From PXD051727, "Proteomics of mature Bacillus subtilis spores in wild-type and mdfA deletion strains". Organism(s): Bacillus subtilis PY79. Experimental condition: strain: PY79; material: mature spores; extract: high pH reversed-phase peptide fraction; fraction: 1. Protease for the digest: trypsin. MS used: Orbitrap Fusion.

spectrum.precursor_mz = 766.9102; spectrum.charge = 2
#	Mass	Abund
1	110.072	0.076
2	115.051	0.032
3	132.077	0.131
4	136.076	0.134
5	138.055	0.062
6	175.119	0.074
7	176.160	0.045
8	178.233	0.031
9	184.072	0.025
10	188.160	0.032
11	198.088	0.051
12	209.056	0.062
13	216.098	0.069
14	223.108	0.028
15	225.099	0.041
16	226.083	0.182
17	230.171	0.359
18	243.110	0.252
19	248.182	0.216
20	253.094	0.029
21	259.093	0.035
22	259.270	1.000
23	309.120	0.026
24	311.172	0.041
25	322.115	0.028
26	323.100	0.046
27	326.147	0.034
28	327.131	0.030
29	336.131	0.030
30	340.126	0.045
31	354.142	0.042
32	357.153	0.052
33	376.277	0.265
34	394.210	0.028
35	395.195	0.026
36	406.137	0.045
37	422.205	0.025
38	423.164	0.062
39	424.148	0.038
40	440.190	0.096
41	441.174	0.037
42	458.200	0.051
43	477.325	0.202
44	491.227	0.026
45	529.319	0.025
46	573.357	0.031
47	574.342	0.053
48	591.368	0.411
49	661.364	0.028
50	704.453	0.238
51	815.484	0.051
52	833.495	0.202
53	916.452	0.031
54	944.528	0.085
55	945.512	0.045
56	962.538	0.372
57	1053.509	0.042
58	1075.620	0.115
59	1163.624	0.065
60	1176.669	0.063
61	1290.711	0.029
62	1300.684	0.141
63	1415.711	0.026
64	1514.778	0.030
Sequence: NQNTIEEINTK[TMT6plex]
Reliability: very strong, 99%
Also possible: none
Modified residues: a TMT 6/10/11-plex tag on K11
Calculated monoisotopic mass: 1531.8045 Da
Precursor error: +0.9 ppm
Cleavages seen: 9 of 10
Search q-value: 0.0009
From protein: Lipoate-protein ligase LplJ (lplJ, O07608)
Position in protein: 47-57
Species: Bacillus subtilis
Observed mass: 1531.806 Da
Order not fixed by the main ion series: N1-Q2
Fragment matches: y3 = 591.368, y6 = 962.538, intact tag = 230.171, y1 = 376.277, b2 = 243.110, y4 = 704.453, y5 = 833.495, y2 = 477.325, b2-NH3 = 226.083, y7 = 1075.620, b4-H2O = 440.190, y6-H2O = 944.528, internal NT = 216.098, y8 = 1176.669, y3-NH3 = 574.342, b3 = 357.153, internal NT-H2O = 198.088, b4 = 458.200, y5-H2O = 815.484, y6-NH3 = 945.512, b3-NH3 = 340.126, b2-H2O = 225.099, b4-NH3 = 441.174, internal EE = 259.093, y3-H2O = 573.357, y9 = 1290.711